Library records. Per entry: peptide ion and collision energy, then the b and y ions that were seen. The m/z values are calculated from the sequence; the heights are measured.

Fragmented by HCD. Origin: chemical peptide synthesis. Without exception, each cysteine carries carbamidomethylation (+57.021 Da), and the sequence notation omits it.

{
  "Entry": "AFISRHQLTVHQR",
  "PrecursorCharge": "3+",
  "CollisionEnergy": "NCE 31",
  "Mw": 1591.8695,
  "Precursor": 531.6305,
  "peakList": [[175.119, 123, "y1"], [219.113, 178, "b2"], [220.622, 41, "y3^2+"], [303.178, 55, "y2"], [320.680, 27, "y5^2+"], [356.698, 14, "b6^2+"], [377.222, 14, "y6^2+"], [420.727, 205, "b7^2+"], [440.236, 110, "y3"], [441.251, 27, "y7^2+"], [477.269, 110, "b8^2+"], [509.781, 41, "y8^2+"], [527.793, 41, "b9^2+"], [539.305, 110, "y4"], [575.330, 27, "b5"], [577.327, 14, "b10^2+"], [587.831, 41, "y9^2+"], [631.347, 575, "y10^2+"], [640.353, 246, "y5"], [687.889, 999, "y11^2+"], [712.389, 96, "b6"], [753.437, 110, "y6"], [761.423, 150, "y12^2+"], [840.448, 27, "b7"], [1018.554, 27, "y8"]]
}

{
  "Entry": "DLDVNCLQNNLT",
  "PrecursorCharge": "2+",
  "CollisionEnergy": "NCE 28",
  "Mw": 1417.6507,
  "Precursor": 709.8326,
  "peakList": [[120.066, 180, "y1"], [229.118, 460, "b2"], [233.150, 190, "y2"], [344.145, 999, "b3"], [347.193, 20, "y3"], [443.214, 270, "b4"], [461.235, 50, "y4"], [557.257, 110, "b5"], [589.294, 80, "y5"], [702.378, 30, "y6"], [717.287, 170, "b6"], [830.371, 110, "b7"], [862.409, 30, "y7"], [958.430, 200, "b8"], [976.452, 50, "y8"], [1072.473, 80, "b9"], [1186.516, 170, "b10"]]
}

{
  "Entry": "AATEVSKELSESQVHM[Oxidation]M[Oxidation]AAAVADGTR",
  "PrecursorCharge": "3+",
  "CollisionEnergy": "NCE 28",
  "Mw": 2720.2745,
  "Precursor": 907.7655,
  "peakList": [[175.119, 100, "y1"], [244.129, 200, "b3"], [333.188, 899, "y3"], [345.182, 100, "y7^2+"], [373.172, 450, "b4"], [472.240, 200, "b5"], [519.252, 100, "y5"], [618.321, 100, "y6"], [631.784, 549, "y12^2+"], [681.319, 100, "y13^2+"], [687.367, 100, "b7"], [689.358, 250, "y7"], [760.395, 200, "y8"], [788.864, 100, "y15^2+"], [798.897, 250, "b15^2+"], [816.410, 250, "b8"], [831.432, 200, "y9"], [853.385, 200, "y16^2+"], [872.415, 100, "b16^2+"], [896.901, 450, "y17^2+"], [929.494, 250, "b9"], [945.932, 100, "b17^2+"], [953.443, 500, "y18^2+"], [978.467, 200, "y10"], [1017.965, 599, "y19^2+"], [1052.488, 100, "b20^2+"], [1082.012, 250, "y20^2+"], [1125.503, 999, "y11"], [1145.568, 100, "b11"], [1175.062, 200, "y22^2+"], [1195.054, 250, "b23^2+"], [1262.562, 100, "y12"], [1459.728, 100, "b14"]]
}

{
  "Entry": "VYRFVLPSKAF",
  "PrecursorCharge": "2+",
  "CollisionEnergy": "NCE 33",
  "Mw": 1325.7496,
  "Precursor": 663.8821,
  "peakList": [[166.086, 90, "y1"], [237.123, 90, "y2"], [365.218, 120, "y3"], [389.734, 30, "b6^2+"], [419.240, 50, "b3"], [438.261, 70, "b7^2+"], [549.303, 190, "y5"], [566.309, 50, "b4"], [581.343, 599, "b10^2+"], [662.387, 40, "y6"], [665.377, 200, "b5"], [778.461, 999, "b6"], [875.514, 50, "b7"], [962.546, 390, "b8"], [1090.641, 180, "b9"]]
}

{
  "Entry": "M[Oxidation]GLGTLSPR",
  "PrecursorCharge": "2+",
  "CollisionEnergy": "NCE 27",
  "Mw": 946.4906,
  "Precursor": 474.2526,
  "peakList": [[175.119, 20, "y1"], [205.064, 260, "b2"], [272.172, 90, "y2"], [318.148, 390, "b3"], [359.204, 170, "y3"], [375.170, 40, "b4"], [472.288, 170, "y4"], [476.217, 20, "b5"], [573.336, 160, "y5"], [630.357, 999, "y6"], [743.441, 170, "y7"], [800.462, 150, "y8"]]
}

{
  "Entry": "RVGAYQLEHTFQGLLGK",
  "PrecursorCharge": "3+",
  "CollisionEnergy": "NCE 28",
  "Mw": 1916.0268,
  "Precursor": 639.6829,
  "peakList": [[147.113, 287, "y1"], [204.134, 712, "y2"], [244.166, 37, "y5^2+"], [256.177, 87, "b2"], [313.198, 37, "b3"], [317.218, 300, "y3"], [338.182, 125, "b6^2+"], [384.235, 75, "b4"], [394.724, 87, "b7^2+"], [430.302, 25, "y4"], [487.324, 87, "y5"], [500.782, 375, "y9^2+"], [527.775, 437, "b9^2+"], [547.299, 150, "b5"], [565.304, 87, "y10^2+"], [578.299, 325, "b10^2+"], [615.382, 87, "y6"], [621.846, 62, "y11^2+"], [651.833, 87, "b11^2+"], [675.357, 425, "b6"], [685.875, 25, "y12^2+"], [715.862, 275, "b12^2+"], [744.373, 999, "b13^2+"], [762.451, 312, "y7"], [767.407, 362, "y13^2+"], [788.441, 250, "b7"], [800.915, 724, "b14^2+"], [802.925, 150, "y14^2+"], [831.436, 312, "y15^2+"], [857.457, 275, "b15^2+"], [863.499, 425, "y8"], [880.970, 100, "y16^2+"], [885.968, 112, "b16^2+"], [917.484, 687, "b8"], [1000.557, 262, "y9"], [1054.543, 50, "b9"], [1129.600, 100, "y10"], [1242.684, 25, "y11"]]
}

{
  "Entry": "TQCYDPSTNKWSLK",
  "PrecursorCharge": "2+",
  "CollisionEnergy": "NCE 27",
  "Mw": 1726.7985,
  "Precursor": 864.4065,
  "peakList": [[147.113, 62, "y1"], [230.114, 375, "b2"], [260.197, 62, "y2"], [347.229, 94, "y3"], [390.144, 219, "b3"], [530.793, 62, "y9^2+"], [533.308, 94, "y4"], [553.208, 31, "b4"], [661.403, 31, "y5"], [668.234, 281, "b5"], [749.853, 375, "y12^2+"], [813.883, 62, "y13^2+"], [963.526, 31, "y8"], [1060.579, 999, "y9"], [1175.605, 250, "y10"], [1338.669, 156, "y11"], [1381.584, 31, "b11"], [1498.699, 250, "y12"]]
}

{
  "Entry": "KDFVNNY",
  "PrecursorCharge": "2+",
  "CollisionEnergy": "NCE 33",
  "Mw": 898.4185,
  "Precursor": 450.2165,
  "peakList": [[182.081, 999, "y1"], [244.129, 410, "b2"], [296.124, 100, "y2"], [391.198, 729, "b3"], [490.266, 350, "b4"], [604.309, 140, "b5"], [718.352, 80, "b6"]]
}